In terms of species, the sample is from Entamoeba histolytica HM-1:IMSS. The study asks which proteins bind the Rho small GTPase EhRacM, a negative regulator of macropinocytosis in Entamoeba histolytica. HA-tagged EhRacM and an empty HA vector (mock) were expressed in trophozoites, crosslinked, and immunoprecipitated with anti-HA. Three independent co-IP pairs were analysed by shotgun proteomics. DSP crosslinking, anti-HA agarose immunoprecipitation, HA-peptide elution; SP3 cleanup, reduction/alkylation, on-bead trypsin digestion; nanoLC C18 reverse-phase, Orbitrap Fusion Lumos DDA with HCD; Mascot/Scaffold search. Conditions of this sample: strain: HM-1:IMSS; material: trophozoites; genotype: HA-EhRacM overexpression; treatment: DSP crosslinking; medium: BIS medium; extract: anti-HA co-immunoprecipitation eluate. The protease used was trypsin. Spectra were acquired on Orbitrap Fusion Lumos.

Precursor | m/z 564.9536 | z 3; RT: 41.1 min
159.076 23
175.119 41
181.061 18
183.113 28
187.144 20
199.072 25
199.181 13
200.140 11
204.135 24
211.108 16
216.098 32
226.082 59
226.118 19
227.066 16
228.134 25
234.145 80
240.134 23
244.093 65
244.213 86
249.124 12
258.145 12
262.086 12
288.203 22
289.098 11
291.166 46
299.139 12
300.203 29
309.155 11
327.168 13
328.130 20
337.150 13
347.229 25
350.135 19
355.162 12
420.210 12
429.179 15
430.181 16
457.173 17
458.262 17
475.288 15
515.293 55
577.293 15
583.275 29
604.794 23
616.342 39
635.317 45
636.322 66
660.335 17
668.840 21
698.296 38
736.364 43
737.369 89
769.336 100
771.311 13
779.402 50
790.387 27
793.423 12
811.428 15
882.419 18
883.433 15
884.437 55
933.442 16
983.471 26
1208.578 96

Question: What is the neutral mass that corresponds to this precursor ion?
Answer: (m/z − 1.00728) × 3 = 1691.839 Da.

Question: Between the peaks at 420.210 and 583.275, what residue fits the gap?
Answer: gap=163.065; residue=tyrosine (Y); residue mass=163.063

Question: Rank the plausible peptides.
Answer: INEKPQTIADYESGK
Chance of being right: 0.99
Other possibilities: n/a

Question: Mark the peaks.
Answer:
- 769.336: y7
- 1208.578: y11
- 291.166: y3
- 736.364: b13-H2O++
- 698.296: y6
- 583.275: y5
- 790.387: y14++
- 983.471: y9
- 228.134: b2
- 204.135: y2
- 604.794: y11++
- 668.840: y12++
- 350.135: internal ADY
- 882.419: y8
- 660.335: y12-NH3++
- 211.108: b2-NH3
- 811.428: b7
- 327.168: internal PQT
- 793.423: b7-H2O
- 420.210: y4
- 309.155: internal PQT-H2O
- 200.140: a2
Likely interfering peptide: ENFTC(+57.02)QLSK, charge 2, m/z 563.76; its peaks: y2 234.145, b2 244.093, y3 347.229, y4 475.288, y5 635.317, y7 883.433